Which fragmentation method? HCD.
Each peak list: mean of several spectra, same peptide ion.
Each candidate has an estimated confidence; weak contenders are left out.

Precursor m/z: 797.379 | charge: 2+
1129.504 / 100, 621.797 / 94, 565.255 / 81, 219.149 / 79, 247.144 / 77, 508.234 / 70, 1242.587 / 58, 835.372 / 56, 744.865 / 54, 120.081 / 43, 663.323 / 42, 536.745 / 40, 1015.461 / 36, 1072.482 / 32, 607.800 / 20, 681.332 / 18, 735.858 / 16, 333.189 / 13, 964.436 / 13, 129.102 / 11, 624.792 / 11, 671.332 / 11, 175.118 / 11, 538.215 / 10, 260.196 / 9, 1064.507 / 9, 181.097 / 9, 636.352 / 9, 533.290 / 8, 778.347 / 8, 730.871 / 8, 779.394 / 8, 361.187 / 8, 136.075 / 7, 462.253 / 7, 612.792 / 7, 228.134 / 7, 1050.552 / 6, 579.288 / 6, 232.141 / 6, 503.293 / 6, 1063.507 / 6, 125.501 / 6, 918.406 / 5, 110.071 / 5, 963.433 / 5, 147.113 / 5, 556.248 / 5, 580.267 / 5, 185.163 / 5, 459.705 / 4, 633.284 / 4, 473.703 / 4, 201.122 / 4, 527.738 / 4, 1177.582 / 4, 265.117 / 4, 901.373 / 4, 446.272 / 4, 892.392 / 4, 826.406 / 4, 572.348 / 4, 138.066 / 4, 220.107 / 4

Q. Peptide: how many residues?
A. Peptide length = 15 residues.

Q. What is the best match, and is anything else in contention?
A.
#1 FVIGGPM[+57.0215]GDC[+57.0215]GLTGR | 98%

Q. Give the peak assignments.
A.
F immonium: 120.081
y1: 175.118
a2: 219.149
IGG internal: 228.134
y2: 232.141
b2: 247.144
y3: 333.189
y4: 446.272
y5: 503.293
y6: 663.323
y7: 778.347
y8: 835.372

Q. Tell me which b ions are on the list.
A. b2.